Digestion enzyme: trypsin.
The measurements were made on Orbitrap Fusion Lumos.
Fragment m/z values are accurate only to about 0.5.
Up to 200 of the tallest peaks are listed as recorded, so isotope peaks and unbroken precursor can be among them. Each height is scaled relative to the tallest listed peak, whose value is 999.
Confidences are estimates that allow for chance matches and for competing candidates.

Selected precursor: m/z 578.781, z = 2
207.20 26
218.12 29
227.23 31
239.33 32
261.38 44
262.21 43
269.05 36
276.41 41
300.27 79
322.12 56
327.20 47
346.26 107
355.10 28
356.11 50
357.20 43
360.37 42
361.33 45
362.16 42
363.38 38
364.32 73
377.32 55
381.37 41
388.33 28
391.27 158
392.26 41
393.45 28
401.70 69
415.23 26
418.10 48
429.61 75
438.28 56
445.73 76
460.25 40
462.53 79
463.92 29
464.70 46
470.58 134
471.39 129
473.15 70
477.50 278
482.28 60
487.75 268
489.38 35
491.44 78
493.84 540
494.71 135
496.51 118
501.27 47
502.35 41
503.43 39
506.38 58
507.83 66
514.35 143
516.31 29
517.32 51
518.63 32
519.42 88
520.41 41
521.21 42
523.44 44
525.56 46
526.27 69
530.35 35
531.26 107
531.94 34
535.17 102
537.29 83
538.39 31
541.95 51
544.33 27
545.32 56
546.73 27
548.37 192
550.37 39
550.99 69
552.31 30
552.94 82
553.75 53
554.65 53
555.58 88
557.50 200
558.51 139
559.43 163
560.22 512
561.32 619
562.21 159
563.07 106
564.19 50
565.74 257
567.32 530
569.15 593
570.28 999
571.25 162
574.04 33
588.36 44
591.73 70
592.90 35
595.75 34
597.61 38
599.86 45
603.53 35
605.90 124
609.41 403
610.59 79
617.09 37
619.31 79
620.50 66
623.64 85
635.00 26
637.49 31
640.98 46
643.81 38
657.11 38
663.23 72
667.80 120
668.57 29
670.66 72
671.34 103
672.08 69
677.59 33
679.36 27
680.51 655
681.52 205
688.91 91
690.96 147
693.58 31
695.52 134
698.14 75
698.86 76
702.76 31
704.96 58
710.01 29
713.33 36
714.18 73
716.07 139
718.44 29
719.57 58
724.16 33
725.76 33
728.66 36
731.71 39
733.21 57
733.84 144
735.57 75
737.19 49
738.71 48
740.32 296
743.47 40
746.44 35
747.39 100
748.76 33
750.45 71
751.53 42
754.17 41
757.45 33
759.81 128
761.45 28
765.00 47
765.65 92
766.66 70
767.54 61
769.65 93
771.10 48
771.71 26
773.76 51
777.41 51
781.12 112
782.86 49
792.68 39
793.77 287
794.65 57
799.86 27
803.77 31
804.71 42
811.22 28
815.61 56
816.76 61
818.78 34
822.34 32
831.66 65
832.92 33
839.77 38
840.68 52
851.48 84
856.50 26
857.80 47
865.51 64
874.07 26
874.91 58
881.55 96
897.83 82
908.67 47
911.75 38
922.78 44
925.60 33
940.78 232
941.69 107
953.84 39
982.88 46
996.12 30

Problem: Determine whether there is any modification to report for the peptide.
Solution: No reportable modification.

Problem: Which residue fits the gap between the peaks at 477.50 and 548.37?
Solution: They sit 70.87 apart, and that matches alanine (A) (residue mass 71.04).

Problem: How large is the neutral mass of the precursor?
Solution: 1155.547 Da, where the mass equals 2 times (m/z − 1.00728).

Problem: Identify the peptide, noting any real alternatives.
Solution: DTFLAFADEK (prob. 99%)

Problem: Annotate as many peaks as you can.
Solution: y(2) +EK at 276.41, y(3) +D at 391.27, y(5) +FA at 609.41, y(6) +A at 680.51, y(8) +FL at 940.78, b(3) +DTF at 364.32, b(4) +L at 477.50, b(5) +A at 548.37, b(6) +F at 695.52, b(8) +AD at 881.55, b(3)-18 at 346.26, y(3) isotope at 392.26, y(5) isotope at 610.59, y(6) isotope at 681.52, y(8) isotope at 941.69

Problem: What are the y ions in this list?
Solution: y2, y3, y5, y6 and y8.

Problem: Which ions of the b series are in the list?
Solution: b3, b4, b5, b6 and b8.

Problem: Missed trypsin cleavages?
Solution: No missed cleavages.